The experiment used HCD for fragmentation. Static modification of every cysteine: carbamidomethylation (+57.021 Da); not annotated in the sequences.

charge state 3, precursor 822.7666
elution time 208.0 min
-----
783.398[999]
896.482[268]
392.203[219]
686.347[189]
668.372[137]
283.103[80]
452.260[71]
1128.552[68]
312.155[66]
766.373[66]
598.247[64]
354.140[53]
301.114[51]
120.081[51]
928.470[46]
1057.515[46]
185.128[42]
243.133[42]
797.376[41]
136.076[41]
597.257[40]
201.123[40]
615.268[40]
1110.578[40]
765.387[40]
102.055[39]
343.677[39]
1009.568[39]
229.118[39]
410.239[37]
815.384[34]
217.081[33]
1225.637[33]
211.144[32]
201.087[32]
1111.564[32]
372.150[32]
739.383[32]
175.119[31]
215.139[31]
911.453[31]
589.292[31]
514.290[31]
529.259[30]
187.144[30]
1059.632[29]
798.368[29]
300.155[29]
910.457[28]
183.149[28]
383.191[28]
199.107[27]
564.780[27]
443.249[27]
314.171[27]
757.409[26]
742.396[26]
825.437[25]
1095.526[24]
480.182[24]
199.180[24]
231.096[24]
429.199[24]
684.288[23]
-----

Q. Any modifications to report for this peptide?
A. No.

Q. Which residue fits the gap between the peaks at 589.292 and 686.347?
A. The residue mass of proline (P) is 97.053, which matches the gap of 97.055.

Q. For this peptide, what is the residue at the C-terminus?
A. Aspartate, i.e. D.

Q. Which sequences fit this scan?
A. {"EGNASGVSLLEALDTILPPTRPTD": "99%"}

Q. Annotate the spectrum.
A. 783.398 = y7 | 896.482 = y8 | 392.203 = y7^2 | 686.347 = y6 | 283.103 = b3-H2O | 452.260 = int. PPTR | 1128.552 = b12 | 766.373 = y7-NH3 | 598.247 = b7-NH3 | 354.140 = b4-H2O | 301.114 = b3 | 928.470 = b10 | 1057.515 = b11 | 185.128 = int. AL | 243.133 = int. LE | 797.376 = b9-H2O | 597.257 = b7-H2O | 201.123 = int. SL | 615.268 = b7 | 765.387 = y7-H2O | 102.055 = a1 | 343.677 = y6^2 | 1009.568 = y9 | 229.118 = int. LD | 815.384 = b9 | 217.081 = y2-H2O | 1225.637 = y11 | 211.144 = int. LP | 201.087 = int. EA | 372.150 = b4 | 215.139 = int. TI | 911.453 = b10-NH3 | 589.292 = y5 | 187.144 = int. TI-CO | 798.368 = b9-NH3 | 300.155 = int. ALD | 910.457 = b10-H2O | 183.149 = int. LP-CO | 199.107 = int. PT | 443.249 = int. SLLE | 314.171 = int. LEA | 429.199 = int. EALD | 684.288 = b8-H2O

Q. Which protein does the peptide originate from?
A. Elongation factor 1-alpha 2 (EEF1A2, Q05639), residues 220 to 243.